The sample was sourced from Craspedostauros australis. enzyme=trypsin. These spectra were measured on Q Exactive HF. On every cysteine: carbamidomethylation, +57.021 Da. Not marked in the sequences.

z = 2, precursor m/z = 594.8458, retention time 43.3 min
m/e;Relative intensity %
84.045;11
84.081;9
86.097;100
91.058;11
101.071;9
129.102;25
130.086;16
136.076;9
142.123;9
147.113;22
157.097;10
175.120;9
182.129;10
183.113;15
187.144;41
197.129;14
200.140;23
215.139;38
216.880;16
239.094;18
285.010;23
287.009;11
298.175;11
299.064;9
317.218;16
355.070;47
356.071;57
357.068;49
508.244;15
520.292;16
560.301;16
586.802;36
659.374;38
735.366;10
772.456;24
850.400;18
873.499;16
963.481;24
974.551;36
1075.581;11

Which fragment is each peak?
* 86.10 = Imm-L/I
* 187.14 = a2
* 215.14 = b2
* 659.37 = y6
* 974.55 = y9
* 129.10 = y1-H2O
* 772.46 = y7
* 147.11 = y1
* 317.22 = y3
* 560.30 = y5
* 130.09 = y1-NH3
* 873.50 = y8
* 197.13 = b2-H2O
* 1075.58 = y10
* 298.18 = b3-H2O
* 84.05 = Imm-Q-NH3
* 101.07 = Imm-Q
* 84.08 = Imm-K-NH3

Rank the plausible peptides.
ITTTIVQDGLK
Confidence: 0.99
Not ruled out: none found

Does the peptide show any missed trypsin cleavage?
None were missed.

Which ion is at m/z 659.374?
m/z 659.374 is y6: the last 6 residues (VQDGLK), charge 1+.